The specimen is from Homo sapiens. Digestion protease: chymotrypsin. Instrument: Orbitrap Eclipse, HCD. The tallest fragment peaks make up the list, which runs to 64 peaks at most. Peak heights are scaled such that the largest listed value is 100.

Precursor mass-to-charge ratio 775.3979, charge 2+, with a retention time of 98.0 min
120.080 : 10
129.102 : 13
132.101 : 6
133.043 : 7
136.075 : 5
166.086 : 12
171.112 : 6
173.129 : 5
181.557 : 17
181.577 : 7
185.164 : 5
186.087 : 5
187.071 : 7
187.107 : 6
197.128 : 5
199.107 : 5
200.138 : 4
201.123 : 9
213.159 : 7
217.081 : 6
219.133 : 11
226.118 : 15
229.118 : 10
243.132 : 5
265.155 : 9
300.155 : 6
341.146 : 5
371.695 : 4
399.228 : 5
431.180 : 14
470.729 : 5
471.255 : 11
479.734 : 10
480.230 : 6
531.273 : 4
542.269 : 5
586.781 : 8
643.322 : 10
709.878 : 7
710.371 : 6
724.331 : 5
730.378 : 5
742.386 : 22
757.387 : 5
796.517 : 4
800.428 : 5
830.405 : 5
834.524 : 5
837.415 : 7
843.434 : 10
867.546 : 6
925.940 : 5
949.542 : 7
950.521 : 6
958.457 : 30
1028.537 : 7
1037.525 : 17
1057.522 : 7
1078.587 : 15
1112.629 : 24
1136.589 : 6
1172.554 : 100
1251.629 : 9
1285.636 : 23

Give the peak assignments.
166.086 = y1, 265.155 = y2, 542.269 = b5, 643.322 = b6, 742.386 = b7, 371.695 = b7++, 843.434 = b8, 958.457 = b9, 479.734 = b9++, 1057.522 = b10, 1172.554 = b11, 586.781 = b11++, 1285.636 = b12, 470.729 = b9-H2O++, 173.129 = int. VT-CO, 185.164 = int. IV-CO, 201.123 = int. VT, 213.159 = int. IV, 217.081 = int. TD, 229.118 = int. DI, 431.180 = int. TDVD, 120.080 = immonium F

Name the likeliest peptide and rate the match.
DGRNVTVTDVDIVF, 99%

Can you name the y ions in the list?
y1 and y2.